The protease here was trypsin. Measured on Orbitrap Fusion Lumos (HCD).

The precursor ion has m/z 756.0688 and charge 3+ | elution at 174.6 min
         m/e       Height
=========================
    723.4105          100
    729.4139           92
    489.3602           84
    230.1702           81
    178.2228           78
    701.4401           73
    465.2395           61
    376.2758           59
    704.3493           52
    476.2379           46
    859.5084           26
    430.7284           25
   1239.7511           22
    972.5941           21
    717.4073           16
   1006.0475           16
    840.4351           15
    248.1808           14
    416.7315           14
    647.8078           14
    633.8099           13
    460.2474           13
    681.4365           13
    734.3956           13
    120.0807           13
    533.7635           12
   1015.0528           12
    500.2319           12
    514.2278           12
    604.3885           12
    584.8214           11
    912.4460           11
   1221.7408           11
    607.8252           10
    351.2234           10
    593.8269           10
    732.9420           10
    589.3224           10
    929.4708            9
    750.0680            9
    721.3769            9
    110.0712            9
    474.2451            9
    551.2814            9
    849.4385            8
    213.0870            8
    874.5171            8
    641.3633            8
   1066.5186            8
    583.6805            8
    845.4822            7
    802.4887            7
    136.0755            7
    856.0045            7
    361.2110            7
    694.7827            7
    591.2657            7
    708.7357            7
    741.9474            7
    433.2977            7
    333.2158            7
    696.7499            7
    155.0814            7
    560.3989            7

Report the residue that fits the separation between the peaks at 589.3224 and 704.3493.
The difference is 115.0269, which corresponds to aspartate (D), residue mass 115.0269.

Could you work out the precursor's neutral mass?
Mass (neutral) 2265.185 Da, computed as (m/z − 1.00728) × 3.

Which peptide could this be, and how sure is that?
(+229.16)-MDIDRS(+79.97)PGLLGTPDLK(+229.16)
Est. probability: 99%

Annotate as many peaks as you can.
723.41 parent-H3PO4^3 | 489.36 y2 | 230.17 intact tag | 701.44 y4 | 465.24 b6-H3PO4^2 | 376.28 y1 | 704.35 b4 | 476.24 b2 | 859.51 y6 | 430.73 b5^2 | 1239.75 y10 | 972.59 y7 | 840.44 b14-H3PO4^2 | 647.81 b9^2 | 734.40 b12-H3PO4^2 | 514.23 b6^2 | 604.39 y3 | 1221.74 y10-H2O | 351.22 y4^2 | 732.94 y12-H3PO4^2 | 589.32 b3 | 929.47 b6-H3PO4 | 750.07 parent-H2O^3 | 213.09 int PD | 802.49 y5 | 361.21 b1 | 591.27 b8^2 | 333.22 a1 | 155.08 int PG

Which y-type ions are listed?
y1, y2, y3, y4, y5, y6, y7 and y10.